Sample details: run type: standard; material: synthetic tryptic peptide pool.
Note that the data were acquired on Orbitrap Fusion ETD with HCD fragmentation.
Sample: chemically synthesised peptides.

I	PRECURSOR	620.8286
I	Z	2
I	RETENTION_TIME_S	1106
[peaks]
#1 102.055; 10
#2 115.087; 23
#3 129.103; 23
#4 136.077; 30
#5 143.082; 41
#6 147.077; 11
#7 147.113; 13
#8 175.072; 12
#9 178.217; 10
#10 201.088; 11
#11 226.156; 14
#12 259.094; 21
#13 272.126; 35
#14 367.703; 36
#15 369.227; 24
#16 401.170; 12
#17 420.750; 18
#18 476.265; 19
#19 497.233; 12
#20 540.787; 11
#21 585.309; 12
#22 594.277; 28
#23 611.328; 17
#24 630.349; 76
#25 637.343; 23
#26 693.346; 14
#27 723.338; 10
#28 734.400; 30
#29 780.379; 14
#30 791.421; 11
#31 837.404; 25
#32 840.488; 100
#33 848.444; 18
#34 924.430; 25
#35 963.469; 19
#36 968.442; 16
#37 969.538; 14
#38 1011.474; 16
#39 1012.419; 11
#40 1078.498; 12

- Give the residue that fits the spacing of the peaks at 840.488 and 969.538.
  That is a gap of 129.050, so it matches glutamate (E) (residue mass 129.043).

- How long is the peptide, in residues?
  Peptide length = 11 residues.

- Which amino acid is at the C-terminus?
  Lysine [K].

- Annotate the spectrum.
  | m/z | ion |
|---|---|
| 102.06 | E immonium |
| 115.09 | a2+ |
| 129.10 | y1-H2O+ |
| 143.08 | b2+ |
| 147.11 | y1+ |
| 201.09 | internal AE |
| 226.16 | internal PK |
| 259.09 | internal EE |
| 272.13 | b3+ |
| 401.17 | b4+ |
| 420.75 | y7++ |
| 476.27 | y8-H2O++ |
| 540.79 | y9-H2O++ |
| 585.31 | y10++ |
| 630.35 | y5+ |
| 840.49 | y7+ |
| 969.54 | y8+ |

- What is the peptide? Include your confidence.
  AAEEPLPKEEK
Est. probability: 0.99
Alternative assignments: none found

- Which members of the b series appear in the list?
  b2, b3 and b4.